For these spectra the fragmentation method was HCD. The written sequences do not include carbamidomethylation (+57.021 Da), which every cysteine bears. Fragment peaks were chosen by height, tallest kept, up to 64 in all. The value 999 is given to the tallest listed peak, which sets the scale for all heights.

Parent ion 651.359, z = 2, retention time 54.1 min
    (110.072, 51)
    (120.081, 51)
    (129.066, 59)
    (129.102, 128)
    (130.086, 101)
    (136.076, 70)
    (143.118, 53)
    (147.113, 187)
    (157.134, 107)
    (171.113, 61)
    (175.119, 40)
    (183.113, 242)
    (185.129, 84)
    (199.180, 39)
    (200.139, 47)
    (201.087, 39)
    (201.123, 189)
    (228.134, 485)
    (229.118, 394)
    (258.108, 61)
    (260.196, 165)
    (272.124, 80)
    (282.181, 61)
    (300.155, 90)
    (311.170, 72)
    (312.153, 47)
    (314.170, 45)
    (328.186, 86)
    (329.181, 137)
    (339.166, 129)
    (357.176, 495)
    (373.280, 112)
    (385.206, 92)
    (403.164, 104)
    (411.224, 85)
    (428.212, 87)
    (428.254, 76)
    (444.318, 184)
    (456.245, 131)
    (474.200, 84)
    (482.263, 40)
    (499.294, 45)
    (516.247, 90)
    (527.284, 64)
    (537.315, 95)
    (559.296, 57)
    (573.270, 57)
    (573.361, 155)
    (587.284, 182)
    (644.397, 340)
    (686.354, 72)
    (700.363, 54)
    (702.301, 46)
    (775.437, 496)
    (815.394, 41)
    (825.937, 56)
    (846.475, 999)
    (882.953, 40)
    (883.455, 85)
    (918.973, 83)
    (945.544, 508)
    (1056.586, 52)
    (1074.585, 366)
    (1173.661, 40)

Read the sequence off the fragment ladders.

Converting the precursor at m/z 651.359 (2+) to neutral mass gives 1300.703 Da.

Reading the y ions from the C-terminus, with water plus a proton (19.018) as the start:
y1 147.113: +128.095 = K
y2 260.196: +113.083 = L/I
y3 373.280: +113.084 = L/I
y4 444.318: +71.038 = A
y5 573.361: +129.043 = E
y6 644.397: +71.036 = A
y7 775.437: +131.040 = M
y8 846.475: +71.038 = A
y9 945.544: +99.069 = V
y10 1074.585: +129.041 = E
y11 1173.661: +99.076 = V
What remains between the final y ion and the whole peptide (MH+)? 128.05 = a gap that could be Q, or A + G

Start at 1.007 (a proton) and follow the b series from the N-terminus:
b 129.066: +128.059 = a gap that could be Q, or A + G
b 228.134: +99.068 = V
b 357.176: +129.042 = E
b 456.245: +99.069 = V
b 527.284: +71.039 = A

These steps get as far as [128.059 Da]VEVAMAEALLK, leaving the gaps open. Leu and Ile weigh the same, so both are written L.

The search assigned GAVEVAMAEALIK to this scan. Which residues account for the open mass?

GA accounts for the 128.059 gap (calc. 128.059).
Calculated mass 1300.706 Da; observed 1300.703 Da.

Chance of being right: 0.99
Assignments: {"b2": 129.066, "y1-H2O": 129.102, "y1-NH3": 130.086, "internal-AV-CO": 143.118, "y1": 147.113, "internal-AL-CO": 157.134, "internal-AV": 171.113, "internal-AL": 185.129, "a3": 200.139, "internal-AE": 201.087, "internal-VE-CO": 201.123, "b3": 228.134, "internal-VE": 229.118, "y2": 260.196, "internal-AEA": 272.124, "internal-AVE": 300.155, "internal-EAL": 314.170, "internal-VEV": 328.186, "a4": 329.181, "b4-H2O": 339.166, "b4": 357.176, "y3": 373.280, "internal-AEAL": 385.206, "internal-AMAE": 403.164, "a5": 428.254, "y4": 444.318, "b5": 456.245, "b6": 527.284, "y5": 573.361, "y6": 644.397, "y7": 775.437, "y8": 846.475, "y9": 945.544, "y10": 1074.585, "y11": 1173.661}